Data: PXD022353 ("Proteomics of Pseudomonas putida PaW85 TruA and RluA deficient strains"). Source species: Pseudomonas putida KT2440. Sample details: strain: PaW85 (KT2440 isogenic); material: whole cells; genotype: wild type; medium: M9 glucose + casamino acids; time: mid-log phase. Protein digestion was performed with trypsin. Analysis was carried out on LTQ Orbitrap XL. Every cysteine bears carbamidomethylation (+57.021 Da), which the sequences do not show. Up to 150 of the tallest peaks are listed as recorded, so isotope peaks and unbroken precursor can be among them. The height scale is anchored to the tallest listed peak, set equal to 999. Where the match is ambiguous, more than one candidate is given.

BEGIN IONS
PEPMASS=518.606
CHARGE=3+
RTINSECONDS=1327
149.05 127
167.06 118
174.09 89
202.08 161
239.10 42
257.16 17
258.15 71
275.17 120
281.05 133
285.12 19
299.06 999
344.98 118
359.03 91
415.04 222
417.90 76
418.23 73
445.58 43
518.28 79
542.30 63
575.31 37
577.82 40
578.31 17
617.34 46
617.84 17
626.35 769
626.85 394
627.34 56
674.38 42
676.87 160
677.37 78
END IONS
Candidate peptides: {"NSTPAGSHKVGKDQK": "confident"}
Source protein: UPF0313 protein PP_4872 (PP_4872, Q88DF3)
Precursor neutral mass: 1552.796 Da
Residues the ladder does not order: N1-S2, G6-K9, G11-D13, Q14-K15
Assigned peaks: a2 (174.09), b2 (202.08), y2-H2O (257.16), y2-NH3 (258.15), y2 (275.17), b3-H2O (285.12), y12(3+) (417.90), y12(3+) 13C (418.23), y10(2+) (542.30), y5 (575.31), y11(2+) (577.82), y12-H2O(2+) (617.34), y12-H2O(2+) 13C (617.84), y12(2+) (626.35), y12(2+) 13C (626.85), y12(2+) 13C2 (627.34), y6 (674.38), y13(2+) (676.87), y13(2+) 13C (677.37)